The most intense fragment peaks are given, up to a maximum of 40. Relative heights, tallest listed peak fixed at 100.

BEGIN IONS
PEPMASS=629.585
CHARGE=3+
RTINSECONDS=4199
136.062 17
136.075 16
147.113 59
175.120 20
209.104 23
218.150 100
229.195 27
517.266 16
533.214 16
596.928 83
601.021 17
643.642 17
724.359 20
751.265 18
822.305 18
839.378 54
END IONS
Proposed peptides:
* HADDGADS[Phospho]AKDYVEDAK (0.90)
Calculated mass: 1885.7367 Da
Share of listed intensity explained: 74%
Cleavages seen: 4 of 16
Taxon: Caenorhabditis elegans
Observed mass: 1885.733 Da
Order not fixed by the main ion series: H1-A2, D3-K10, D11-D15
Assigned peaks:
136.075,imm. Y
147.113,y1
209.104,b2
218.150,y2
533.214,b11-H3PO4^2+
596.928,precursor-H3PO4^3+
751.265,b8-H3PO4
822.305,b9-H3PO4
839.378,y7

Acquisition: The sample is from Caenorhabditis elegans. Sample details: material: whole animals, neuronal proteins labelled by TurboID; genotype: pkc-1(nj3) loss of function; pan-neuronal TurboID; time: young adult; extract: streptavidin-enriched proteins, phosphopeptides. Cleavage enzyme: trypsin. Peptides were fragmented with HCD and the spectra were recorded on Q Exactive HF.